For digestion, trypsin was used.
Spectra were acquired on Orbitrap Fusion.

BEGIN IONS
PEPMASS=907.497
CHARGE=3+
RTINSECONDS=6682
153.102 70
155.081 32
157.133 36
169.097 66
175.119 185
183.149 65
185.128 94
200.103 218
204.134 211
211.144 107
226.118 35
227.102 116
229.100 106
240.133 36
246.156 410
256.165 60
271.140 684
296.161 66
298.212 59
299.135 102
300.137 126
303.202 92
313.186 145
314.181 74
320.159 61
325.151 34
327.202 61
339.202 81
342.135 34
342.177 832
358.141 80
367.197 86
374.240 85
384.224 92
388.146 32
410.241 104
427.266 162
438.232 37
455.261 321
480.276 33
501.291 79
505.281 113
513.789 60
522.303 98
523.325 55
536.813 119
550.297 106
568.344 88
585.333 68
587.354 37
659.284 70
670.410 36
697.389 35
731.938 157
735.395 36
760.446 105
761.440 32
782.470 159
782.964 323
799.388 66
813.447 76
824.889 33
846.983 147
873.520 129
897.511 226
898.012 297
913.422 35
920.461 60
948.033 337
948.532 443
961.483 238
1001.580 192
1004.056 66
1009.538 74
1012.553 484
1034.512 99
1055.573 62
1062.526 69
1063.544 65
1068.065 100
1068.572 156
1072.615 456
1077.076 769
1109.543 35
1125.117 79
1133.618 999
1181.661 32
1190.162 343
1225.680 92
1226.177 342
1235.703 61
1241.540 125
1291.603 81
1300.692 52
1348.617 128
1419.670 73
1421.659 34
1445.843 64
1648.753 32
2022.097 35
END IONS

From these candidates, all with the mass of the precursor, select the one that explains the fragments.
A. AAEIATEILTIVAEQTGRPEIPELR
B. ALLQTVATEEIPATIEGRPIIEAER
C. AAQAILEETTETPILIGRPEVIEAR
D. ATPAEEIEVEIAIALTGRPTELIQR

C
Matching b and y ions: 2 for A, 4 for B, 20 for C and 2 for D.

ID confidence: 99%
Identified fragments:
175.12  y1
183.15  internal PI-CO
200.10  internal AQ
211.14  internal PI
227.10  internal PE
246.16  y2
271.14  b3
313.19  internal QAI
314.18  a4
325.15  b4-NH3
342.18  b4
384.22  internal AQAI
427.27  a5
438.23  b5-NH3
455.26  b5
513.79  y9^2+
568.34  b6
587.35  y5
697.39  b7
731.94  y13^2+
782.47  y14^2+
813.45  y7
846.98  y15^2+
897.51  y16^2+
898.01  y16^2+ M+1
948.03  y17^2+
948.53  y17^2+ M+1
1009.54  y9-NH3
1012.55  y18^2+
1068.07  y19-H2O^2+
1068.57  y19-NH3^2+
1077.08  y19^2+
1133.62  y20^2+
1190.16  y21^2+
1225.68  y22^2+
1235.70  y11-NH3
1445.84  y13-NH3
Likely interfering peptide: LALDHPIIQAPMAGGGDTPEMVMAVGK/3 at m/z 907.12, with b2 185.13, y2 204.13, b3 298.21, y3 303.20, y4 374.24, y5 505.28, b5 550.30, b8 873.52, y9 961.48, b9 1001.58, y10 1062.53, b10 1072.62, y13 1291.60, y14 1348.62, y15 1419.67